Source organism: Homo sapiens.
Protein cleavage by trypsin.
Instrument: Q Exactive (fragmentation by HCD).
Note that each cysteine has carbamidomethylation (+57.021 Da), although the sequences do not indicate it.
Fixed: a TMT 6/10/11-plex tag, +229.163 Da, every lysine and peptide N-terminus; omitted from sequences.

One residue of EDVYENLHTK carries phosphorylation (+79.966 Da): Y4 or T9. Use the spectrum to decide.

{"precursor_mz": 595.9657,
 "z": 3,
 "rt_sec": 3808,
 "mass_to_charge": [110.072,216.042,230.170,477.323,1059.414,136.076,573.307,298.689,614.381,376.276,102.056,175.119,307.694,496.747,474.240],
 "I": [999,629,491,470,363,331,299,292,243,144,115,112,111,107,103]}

Y4 accounts for y(2) at 477.323, y(3) at 614.381 and b(6) at 1059.414, which T9 cannot do. The site is Y4: EDVY(+79.97)ENLHTK.

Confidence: firm
Assignments:
376.276 y(1) +K
477.323 y(2) +T
614.381 y(3) +H
307.694 y(3)^2
474.240 b(2) +ED
573.307 b(3) +V
1059.414 b(6) +Y(+79.97)EN
298.689 y(3)-H2O^2
102.056 immonium E
110.072 immonium H
136.076 immonium Y
216.042 immonium Y(ph)
230.170 tag ion